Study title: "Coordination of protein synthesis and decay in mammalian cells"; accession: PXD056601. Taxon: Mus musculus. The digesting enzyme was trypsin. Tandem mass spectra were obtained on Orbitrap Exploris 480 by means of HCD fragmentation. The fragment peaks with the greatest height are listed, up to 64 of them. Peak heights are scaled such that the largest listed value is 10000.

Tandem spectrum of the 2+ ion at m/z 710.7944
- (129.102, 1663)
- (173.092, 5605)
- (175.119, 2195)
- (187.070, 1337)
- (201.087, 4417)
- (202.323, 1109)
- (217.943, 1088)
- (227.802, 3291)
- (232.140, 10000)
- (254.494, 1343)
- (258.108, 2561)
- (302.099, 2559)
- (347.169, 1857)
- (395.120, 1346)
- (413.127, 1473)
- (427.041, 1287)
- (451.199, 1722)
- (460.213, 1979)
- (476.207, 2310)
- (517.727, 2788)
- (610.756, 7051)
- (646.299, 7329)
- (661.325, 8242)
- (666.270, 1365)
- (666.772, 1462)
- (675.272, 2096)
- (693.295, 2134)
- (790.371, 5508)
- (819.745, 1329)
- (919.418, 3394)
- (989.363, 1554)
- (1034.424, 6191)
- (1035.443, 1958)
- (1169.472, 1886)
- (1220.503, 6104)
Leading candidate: AEGEDEEGKEDGR, 0.99
Monoisotopic mass: 1419.5750 Da; Error: -0.5 ppm; Intensity explained: 74%; Cleavages seen: 11 of 12; Stretches of unproven order: G8-K9
Peak assignments: 173.092 a(2) | 175.119 y(1) | 187.070 int(EG) | 201.087 b(2) | 232.140 y(2) | 258.108 b(3) | 302.099 int(GED) | 347.169 y(3) | 451.199 y(8)-H2O++ | 460.213 y(8)++ | 476.207 y(4) | 517.727 y(9)++ | 610.756 y(11)++ | 661.325 y(6) | 666.270 y(12)-H2O++ | 666.772 y(12)-NH3++ | 675.272 y(12)++ | 790.371 y(7) | 919.418 y(8) | 1034.424 y(9) | 1220.503 y(11)